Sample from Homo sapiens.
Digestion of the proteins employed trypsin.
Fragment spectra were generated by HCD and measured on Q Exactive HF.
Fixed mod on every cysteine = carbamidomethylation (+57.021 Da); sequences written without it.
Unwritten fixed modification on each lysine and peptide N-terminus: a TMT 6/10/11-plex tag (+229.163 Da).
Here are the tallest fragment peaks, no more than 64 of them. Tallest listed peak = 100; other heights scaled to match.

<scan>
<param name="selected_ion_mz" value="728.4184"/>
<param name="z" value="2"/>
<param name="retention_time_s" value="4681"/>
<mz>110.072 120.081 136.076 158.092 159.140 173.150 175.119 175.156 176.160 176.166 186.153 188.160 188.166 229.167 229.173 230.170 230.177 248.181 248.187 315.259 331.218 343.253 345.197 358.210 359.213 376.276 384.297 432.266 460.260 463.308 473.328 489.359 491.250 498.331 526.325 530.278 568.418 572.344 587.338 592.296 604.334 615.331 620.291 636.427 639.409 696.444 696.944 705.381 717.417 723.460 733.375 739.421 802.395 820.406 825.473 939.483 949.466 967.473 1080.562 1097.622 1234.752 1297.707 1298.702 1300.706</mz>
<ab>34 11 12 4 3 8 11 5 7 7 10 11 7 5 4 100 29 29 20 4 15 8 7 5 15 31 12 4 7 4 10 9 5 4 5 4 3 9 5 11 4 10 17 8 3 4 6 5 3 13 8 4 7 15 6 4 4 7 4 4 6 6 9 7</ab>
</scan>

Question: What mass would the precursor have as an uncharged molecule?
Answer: That works out to 1454.822 Da: (m/z − 1.00728) × 2.

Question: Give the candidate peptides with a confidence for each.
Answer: ETCISFIK (confidence 99%)

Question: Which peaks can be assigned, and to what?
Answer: y(1) (376.276), y(2) (489.359), y(3) (636.427), y(4) (723.460), y(7) (1097.622), b(1) (359.213), b(2) (460.260), b(3) (620.291), b(4) (733.375), b(5) (820.406), b(6) (967.473), b(7) (1080.562), b(5)-H2O (802.395), b(6)-H2O (949.466), a(1) (331.218), a(2) (432.266), a(3) (592.296), a(4) (705.381), a(6) (939.483), immonium F (120.081), tag ion (230.170)

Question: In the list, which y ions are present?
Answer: y1, y2, y3, y4 and y7.